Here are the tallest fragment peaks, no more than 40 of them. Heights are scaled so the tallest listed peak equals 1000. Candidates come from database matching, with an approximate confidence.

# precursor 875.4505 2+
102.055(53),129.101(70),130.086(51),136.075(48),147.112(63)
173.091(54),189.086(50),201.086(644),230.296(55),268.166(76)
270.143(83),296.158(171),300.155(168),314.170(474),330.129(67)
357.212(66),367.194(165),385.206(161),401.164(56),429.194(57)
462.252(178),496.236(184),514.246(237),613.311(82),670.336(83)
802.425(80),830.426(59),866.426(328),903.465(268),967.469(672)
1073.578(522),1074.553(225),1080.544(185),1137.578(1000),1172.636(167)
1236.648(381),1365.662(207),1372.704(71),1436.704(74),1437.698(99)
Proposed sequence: EALAEVGITGM[+15.9949]TVSEVK
P(correct): 99%
Other contenders: none in contention
Modified residues: oxidation on M11 | Formula: C74H128N18O28S | Monoisotopic mass: 1748.8866 Da | Mass error: -0.1 ppm | Explained intensity: 81% | Backbone bonds with an ion: 10 of 16 | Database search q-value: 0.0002 | Source protein: Nitrogen regulatory protein P-II (VC_2239, Q9KPX3) | Order taken from the database: E1-A2, G10-V13, S14-V16
Identified fragments: 102.055 = a(1), 129.101 = y(1)-H2O, 130.086 = y(1)-NH3, 147.112 = y(1), 173.091 = a(2), 201.086 = b(2), 296.158 = b(3)-H2O, 300.155 = AEV internal, 314.170 = b(3), 357.212 = y(3)-H2O, 367.194 = b(4)-H2O, 385.206 = b(4), 462.252 = y(4), 496.236 = b(5)-H2O, 514.246 = b(5), 613.311 = b(6), 670.336 = b(7), 802.425 = y(8)-CH4SO, 866.426 = y(8), 967.469 = y(9), 1073.578 = y(11)-CH4SO, 1080.544 = y(10), 1137.578 = y(11), 1236.648 = y(12), 1436.704 = y(14), 1437.698 = y(14) 13C

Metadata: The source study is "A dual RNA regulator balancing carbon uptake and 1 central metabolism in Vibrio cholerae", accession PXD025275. Material from Vibrio cholerae O1 biovar El Tor str. N16961 was analysed. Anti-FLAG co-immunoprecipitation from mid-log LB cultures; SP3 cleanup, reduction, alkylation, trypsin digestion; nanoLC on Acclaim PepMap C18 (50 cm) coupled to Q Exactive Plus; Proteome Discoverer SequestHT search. The protease here was trypsin. The spectra come from Q Exactive Plus, and fragmentation was by HCD.